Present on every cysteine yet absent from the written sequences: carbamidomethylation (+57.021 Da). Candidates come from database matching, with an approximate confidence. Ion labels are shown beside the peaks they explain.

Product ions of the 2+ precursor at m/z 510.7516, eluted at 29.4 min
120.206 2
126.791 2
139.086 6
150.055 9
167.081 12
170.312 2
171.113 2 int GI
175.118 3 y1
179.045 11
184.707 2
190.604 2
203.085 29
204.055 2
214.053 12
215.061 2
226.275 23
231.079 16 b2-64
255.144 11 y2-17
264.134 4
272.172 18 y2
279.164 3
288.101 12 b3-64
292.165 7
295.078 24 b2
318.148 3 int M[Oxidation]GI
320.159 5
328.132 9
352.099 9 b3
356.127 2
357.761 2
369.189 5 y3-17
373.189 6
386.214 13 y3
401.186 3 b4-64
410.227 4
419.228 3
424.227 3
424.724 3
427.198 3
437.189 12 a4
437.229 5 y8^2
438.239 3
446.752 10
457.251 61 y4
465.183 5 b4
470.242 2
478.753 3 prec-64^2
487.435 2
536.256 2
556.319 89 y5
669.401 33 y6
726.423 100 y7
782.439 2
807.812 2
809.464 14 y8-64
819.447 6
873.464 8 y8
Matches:
- M[Oxidation]M[Oxidation]GIVANPR | 0.99
PTMs: oxidation on M1 and oxidation on M2; Molecular formula: C41H73N13O13S2; Mass error: -0.6 ppm; Share of listed intensity explained: 69%; Order taken from the database: none

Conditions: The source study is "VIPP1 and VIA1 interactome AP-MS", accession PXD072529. Species listed for the study: Synechocystis sp. PCC 6803 and Chlamydomonas reinhardtii. Recorded for this sample: extract: co-immunoprecipitation eluate, in-gel trypsin digest. Proteolytic enzyme: trypsin. The spectra were recorded with HCD fragmentation.